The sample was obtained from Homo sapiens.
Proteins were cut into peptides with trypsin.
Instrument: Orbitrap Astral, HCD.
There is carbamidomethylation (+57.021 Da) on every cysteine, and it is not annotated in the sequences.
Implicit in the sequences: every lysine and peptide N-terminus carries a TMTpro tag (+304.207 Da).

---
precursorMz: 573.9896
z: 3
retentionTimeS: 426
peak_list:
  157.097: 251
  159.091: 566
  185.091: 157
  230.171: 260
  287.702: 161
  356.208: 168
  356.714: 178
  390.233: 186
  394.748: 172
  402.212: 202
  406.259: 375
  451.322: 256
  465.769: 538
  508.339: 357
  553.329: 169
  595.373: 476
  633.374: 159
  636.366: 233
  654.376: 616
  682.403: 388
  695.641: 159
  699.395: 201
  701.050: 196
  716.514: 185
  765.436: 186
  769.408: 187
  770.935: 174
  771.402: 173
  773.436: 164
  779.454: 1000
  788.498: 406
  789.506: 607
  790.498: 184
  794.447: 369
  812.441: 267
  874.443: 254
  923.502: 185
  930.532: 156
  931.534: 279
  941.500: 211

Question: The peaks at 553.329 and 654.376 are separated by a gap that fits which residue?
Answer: The spacing comes out at 101.047. That corresponds to threonine (T), residue mass 101.048.

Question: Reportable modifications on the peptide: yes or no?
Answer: No, none to report.

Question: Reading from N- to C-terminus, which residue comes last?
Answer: K, lysine.

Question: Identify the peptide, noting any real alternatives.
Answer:
1. TFTWTPSSGK (prob. 0.99)

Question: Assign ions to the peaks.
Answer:
mz,ion
451.32,y1
508.34,y2
595.37,y3
682.40,y4
779.45,y5
390.23,y5++
406.26,b1
553.33,b2
654.38,b3
941.50,b5
636.37,b3-H2O
923.50,b5-H2O
157.10,int PS-CO
185.09,int PS
159.09,immonium W

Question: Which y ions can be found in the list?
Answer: y1, y2, y3, y4 and y5.

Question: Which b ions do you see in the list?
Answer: b1, b2, b3 and b5.

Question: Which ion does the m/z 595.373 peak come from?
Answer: m/z 595.373 is labelled y3, which refers to the last 3 residues (SGK), charge 1+.